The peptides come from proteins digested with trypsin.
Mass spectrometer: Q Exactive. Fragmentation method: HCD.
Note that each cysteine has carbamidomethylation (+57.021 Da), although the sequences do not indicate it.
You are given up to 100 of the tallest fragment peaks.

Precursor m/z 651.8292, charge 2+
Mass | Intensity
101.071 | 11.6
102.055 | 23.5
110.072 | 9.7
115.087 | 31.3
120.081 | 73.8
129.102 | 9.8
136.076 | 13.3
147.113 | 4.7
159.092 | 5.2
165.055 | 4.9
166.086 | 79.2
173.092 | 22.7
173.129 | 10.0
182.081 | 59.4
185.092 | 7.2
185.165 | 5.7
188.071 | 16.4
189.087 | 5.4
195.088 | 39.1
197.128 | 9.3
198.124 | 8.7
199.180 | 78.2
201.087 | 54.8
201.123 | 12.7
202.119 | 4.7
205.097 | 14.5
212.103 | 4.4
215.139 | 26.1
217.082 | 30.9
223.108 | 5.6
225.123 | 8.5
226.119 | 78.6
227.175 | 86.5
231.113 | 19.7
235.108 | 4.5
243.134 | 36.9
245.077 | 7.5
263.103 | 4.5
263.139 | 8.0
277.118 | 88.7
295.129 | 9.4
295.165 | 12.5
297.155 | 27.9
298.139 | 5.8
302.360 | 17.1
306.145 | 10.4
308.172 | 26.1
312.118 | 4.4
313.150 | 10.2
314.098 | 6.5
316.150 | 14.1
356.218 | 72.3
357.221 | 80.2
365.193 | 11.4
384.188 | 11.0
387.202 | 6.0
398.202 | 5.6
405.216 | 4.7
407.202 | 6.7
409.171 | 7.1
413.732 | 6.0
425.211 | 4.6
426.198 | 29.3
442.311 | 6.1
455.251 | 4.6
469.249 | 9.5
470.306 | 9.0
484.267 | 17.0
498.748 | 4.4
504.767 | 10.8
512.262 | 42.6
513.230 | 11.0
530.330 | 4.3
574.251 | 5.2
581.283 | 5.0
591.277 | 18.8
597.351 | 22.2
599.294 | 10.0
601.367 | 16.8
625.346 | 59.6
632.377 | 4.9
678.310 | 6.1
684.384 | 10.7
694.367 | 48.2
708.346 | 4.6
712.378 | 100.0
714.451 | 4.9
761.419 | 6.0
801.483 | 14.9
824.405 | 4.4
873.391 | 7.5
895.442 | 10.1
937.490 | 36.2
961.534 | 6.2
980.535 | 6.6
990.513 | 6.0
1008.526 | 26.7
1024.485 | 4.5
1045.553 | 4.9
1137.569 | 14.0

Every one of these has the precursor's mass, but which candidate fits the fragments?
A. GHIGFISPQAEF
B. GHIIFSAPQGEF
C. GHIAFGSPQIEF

A
How many b and y ions does each candidate match? 16 for A, 7 for B and 9 for C.

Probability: 99%
Ion assignments:
| m/z | ion |
|---|---|
| 101.07 | Q immonium |
| 102.06 | E immonium |
| 110.07 | H immonium |
| 120.08 | F immonium |
| 166.09 | y1 |
| 195.09 | b2 |
| 277.12 | y2-H2O |
| 295.13 | y2 |
| 297.16 | internal PQA |
| 308.17 | b3 |
| 313.15 | internal SPQ |
| 365.19 | b4 |
| 384.19 | internal SPQA |
| 405.22 | b8²⁺ |
| 426.20 | internal PQAE |
| 469.25 | b9²⁺ |
| 484.27 | a5 |
| 504.77 | b10²⁺ |
| 512.26 | b5 |
| 574.25 | y5-NH3 |
| 591.28 | y5 |
| 597.35 | a6 |
| 625.35 | b6 |
| 678.31 | y6 |
| 684.38 | a7 |
| 694.37 | b7-H2O |
| 712.38 | b7 |
| 937.49 | b9 |
| 980.54 | a10 |
| 990.51 | b10-H2O |
| 1008.53 | b10 |
| 1137.57 | b11 |